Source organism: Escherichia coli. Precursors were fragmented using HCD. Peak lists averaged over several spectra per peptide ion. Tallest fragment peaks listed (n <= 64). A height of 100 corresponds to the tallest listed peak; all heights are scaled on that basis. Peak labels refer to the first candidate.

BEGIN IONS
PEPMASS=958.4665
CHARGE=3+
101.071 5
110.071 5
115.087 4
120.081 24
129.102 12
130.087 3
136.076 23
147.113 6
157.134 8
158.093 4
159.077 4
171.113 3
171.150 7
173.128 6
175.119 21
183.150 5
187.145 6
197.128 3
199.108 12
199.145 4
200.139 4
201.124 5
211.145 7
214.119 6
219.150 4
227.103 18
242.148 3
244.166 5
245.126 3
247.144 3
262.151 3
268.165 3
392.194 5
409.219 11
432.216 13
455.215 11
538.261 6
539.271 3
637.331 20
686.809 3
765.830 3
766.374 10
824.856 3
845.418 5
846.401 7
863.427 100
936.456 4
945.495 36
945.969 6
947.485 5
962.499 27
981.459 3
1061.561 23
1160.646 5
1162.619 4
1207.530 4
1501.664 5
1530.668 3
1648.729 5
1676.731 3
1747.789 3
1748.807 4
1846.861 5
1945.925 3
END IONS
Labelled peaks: 120.081 [imm(F)]; 136.076 [imm(Y)]; 158.093 [y1-NH3]; 171.150 [internal-VV-CO]; 175.119 [y1]; 197.128 [internal-VP]; 199.108 [internal-PE-CO]; 199.145 [internal-VV]; 214.119 [internal-AAA]; 219.150 [internal-FV-CO]; 227.103 [internal-PE]; 242.148 [internal-IAG]; 245.126 [y2-NH3]; 247.144 [internal-FV]; 262.151 [y2]; 392.194 [y3-NH3]; 409.219 [y3]; 432.216 [y7²⁺]; 455.215 [internal-PEVE]; 538.261 [y4]; 539.271 [y4 M+1]; 637.331 [y5]; 845.418 [y7-H2O]; 846.401 [y7-NH3]; 863.427 [y7]; 962.499 [y8]; 1061.561 [y9]
Likeliest peptide: YCGDLTLAAAIAGGC(cam)EFVVVPEVEFSR (0.90)
Theoretical neutral mass: 2872.3776 Da
Explained intensity: 64%
Source protein: ATP-dependent 6-phosphofructokinase isozyme 1 (pfkA, P0A796)
Protein positions: 173-199
Protein's organism: Escherichia coli